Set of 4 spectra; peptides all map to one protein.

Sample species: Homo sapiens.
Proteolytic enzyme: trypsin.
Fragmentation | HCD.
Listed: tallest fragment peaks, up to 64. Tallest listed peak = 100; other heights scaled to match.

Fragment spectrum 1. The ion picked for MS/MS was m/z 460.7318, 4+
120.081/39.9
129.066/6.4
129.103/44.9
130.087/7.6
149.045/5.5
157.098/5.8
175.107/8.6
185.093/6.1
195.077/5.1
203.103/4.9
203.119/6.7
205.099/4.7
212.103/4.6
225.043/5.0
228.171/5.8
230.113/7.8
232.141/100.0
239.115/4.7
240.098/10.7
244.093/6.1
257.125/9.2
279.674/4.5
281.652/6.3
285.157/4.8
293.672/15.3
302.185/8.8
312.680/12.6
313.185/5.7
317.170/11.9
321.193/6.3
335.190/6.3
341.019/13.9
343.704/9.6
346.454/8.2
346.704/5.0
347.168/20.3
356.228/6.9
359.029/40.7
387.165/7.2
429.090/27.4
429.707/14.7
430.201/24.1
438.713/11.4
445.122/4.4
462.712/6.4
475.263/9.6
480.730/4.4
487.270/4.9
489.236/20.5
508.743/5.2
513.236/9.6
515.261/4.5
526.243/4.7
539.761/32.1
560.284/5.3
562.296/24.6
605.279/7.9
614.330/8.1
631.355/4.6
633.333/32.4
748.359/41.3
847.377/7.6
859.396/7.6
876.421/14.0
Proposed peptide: VKQQFMTTQDASKDGR
Certainty: confident, 99%
Annotated peaks: y2 = 232.14, y3 = 347.17, y4 = 475.26, y5 = 562.30, y5++ = 281.65, y6 = 633.33, y6++ = 317.17, y7 = 748.36, y8 = 876.42, y8++ = 438.71, y9++ = 489.24, y10++ = 539.76, y11++ = 605.28, b2 = 228.17, b3 = 356.23, b5 = 631.36, y8-NH3 = 859.40, y8-H2O++ = 429.71, y8-NH3++ = 430.20, b5-NH3 = 614.33, internal-TT-CO = 175.11, internal-TT-H2O = 185.09, internal-TT = 203.10, internal-TQ-H2O = 212.10, internal-TQ = 230.11, internal-QD = 244.09, internal-QQ = 257.13, imm F = 120.08

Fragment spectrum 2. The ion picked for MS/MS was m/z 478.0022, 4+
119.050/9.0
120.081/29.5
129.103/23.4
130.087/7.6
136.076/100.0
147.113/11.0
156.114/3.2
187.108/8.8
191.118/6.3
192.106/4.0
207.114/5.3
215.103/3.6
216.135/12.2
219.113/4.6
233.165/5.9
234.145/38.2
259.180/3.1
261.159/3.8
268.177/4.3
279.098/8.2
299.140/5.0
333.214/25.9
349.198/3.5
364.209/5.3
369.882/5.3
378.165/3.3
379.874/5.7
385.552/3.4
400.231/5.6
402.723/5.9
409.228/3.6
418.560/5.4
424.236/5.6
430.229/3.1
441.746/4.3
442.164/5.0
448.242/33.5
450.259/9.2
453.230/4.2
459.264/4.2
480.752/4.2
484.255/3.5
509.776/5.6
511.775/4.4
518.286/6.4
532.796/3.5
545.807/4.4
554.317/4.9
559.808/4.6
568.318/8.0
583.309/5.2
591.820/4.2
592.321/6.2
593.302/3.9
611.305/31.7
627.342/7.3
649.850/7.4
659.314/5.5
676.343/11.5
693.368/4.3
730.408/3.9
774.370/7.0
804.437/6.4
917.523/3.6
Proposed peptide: KRDFEKIFAYYDVSK
Certainty: confident, 99%
Annotated peaks: y1 = 147.11, y2 = 234.15, y3 = 333.21, y4 = 448.24, y5 = 611.31, y6 = 774.37, b3 = 400.23, b5 = 676.34, b6 = 804.44, b6++ = 402.72, b7 = 917.52, b7++ = 459.26, b8++ = 532.80, b9++ = 568.32, b10++ = 649.85, y1-H2O = 129.10, y1-NH3 = 130.09, y2-H2O = 216.14, y4-H2O = 430.23, b2-NH3 = 268.18, b3-NH3++ = 192.11, b5-NH3 = 659.31, b7-H2O++ = 450.26, b9-NH3++ = 559.81, internal-VS = 187.11, internal-FA-CO = 191.12, internal-DV = 215.10, internal-FA = 219.11, internal-IF-CO = 233.17, internal-IF = 261.16, internal-YD = 279.10, internal-YDV = 378.17, internal-YYD = 442.16, imm F = 120.08, imm Y = 136.08

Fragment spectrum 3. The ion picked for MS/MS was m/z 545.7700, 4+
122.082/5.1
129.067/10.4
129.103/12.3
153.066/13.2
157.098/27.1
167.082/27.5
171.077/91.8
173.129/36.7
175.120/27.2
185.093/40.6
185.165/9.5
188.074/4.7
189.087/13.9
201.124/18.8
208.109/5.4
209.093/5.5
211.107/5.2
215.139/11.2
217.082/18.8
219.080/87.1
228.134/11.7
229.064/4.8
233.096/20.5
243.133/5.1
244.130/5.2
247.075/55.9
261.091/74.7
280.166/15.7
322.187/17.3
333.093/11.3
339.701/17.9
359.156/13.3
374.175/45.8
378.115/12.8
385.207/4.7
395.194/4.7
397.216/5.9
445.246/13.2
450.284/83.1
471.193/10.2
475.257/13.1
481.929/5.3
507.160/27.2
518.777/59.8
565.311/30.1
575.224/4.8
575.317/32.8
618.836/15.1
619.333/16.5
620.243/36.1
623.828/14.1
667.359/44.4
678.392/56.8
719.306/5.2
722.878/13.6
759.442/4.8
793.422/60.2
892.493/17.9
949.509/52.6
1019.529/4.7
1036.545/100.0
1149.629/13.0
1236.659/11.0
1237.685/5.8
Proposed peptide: DMMELVQPSISGVDLDKFR
Certainty: probable, 90%
Annotated peaks: y1 = 175.12, y2 = 322.19, y3 = 450.28, y4 = 565.31, y5 = 678.39, y5++ = 339.70, y6 = 793.42, y6++ = 397.22, y7 = 892.49, y8 = 949.51, y8++ = 475.26, y9 = 1036.55, y9++ = 518.78, y10 = 1149.63, y10++ = 575.32, y11 = 1236.66, y11++ = 618.84, y12++ = 667.36, y12+++ = 445.25, b2 = 247.08, b3 = 378.12, b4 = 507.16, b5 = 620.24, b6 = 719.31, y9-NH3 = 1019.53, y13-NH3++ = 722.88, b2-H2O = 229.06, a2 = 219.08, internal-GV-CO = 129.10, internal-GV = 157.10, internal-PS-H2O = 167.08, internal-SI-CO = 173.13, internal-PS = 185.09, internal-SI = 201.12, internal-EL-CO = 215.14, internal-VQ = 228.13, internal-ME-CO = 233.10, internal-EL = 243.13, internal-DK = 244.13, internal-ME = 261.09, internal-SGVD = 359.16, internal-MEL = 374.18, internal-PSIS = 385.21, y11++ isotope = 619.33

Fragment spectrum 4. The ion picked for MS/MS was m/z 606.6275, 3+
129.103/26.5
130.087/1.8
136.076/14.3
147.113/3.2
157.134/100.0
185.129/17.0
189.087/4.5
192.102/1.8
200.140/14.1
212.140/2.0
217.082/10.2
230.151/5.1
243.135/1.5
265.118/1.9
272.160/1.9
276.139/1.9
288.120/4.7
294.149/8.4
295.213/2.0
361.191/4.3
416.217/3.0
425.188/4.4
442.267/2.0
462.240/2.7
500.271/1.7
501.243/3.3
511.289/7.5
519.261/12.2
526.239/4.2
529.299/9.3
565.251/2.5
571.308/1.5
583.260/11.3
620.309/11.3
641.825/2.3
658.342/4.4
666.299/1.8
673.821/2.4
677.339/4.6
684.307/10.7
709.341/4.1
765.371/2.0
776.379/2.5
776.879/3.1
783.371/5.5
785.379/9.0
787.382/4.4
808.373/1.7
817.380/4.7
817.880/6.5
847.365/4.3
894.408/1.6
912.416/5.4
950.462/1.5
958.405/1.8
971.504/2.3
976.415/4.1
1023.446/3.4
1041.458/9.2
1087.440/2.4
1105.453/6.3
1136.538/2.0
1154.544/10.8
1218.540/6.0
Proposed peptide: AISEAKLEEYTGTMM(ox)K
Certainty: confident, 98%
Annotated peaks: y1 = 147.11, y2 = 294.15, y3 = 425.19, y4 = 526.24, y5 = 583.26, y6 = 684.31, y7 = 847.37, y8 = 976.42, y9 = 1105.45, y10 = 1218.54, y11++ = 673.82, y12++ = 709.34, y14++ = 817.38, b2 = 185.13, b3 = 272.16, b9 = 971.50, y1-H2O = 129.10, y1-NH3 = 130.09, y2-CH4SO = 230.15, y2-H2O = 276.14, y3-CH4SO = 361.19, y4-CH4SO = 462.24, y5-CH4SO = 519.26, y5-H2O = 565.25, y6-CH4SO = 620.31, y6-H2O = 666.30, y7-CH4SO = 783.37, y8-CH4SO = 912.42, y8-H2O = 958.41, y9-CH4SO = 1041.46, y9-H2O = 1087.44, y10-CH4SO = 1154.54, y11-CH4SO++ = 641.83, y12-CH4SO++ = 677.34, y14-CH4SO++ = 785.38, y14-H2O++ = 808.37, a2 = 157.13, internal-SE-CO = 189.09, internal-AK = 200.14, internal-SE = 217.08, internal-LE = 243.14, internal-YT = 265.12, internal-SEA = 288.12, internal-SEAK = 416.22, internal-EAKL = 442.27, internal-KLEE = 500.27, imm Y = 136.08, y14++ isotope = 817.88

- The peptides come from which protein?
  Secretagogin (SCGN, O76038).

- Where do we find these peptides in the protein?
  VKQQFMTTQDASKDGR (62-77), AISEAKLEEYTGTMMK (144-159), KRDFEKIFAYYDVSK (199-213), DMMELVQPSISGVDLDKFR (228-246).

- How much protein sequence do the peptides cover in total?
  They cover 66 of 276 residues (24%).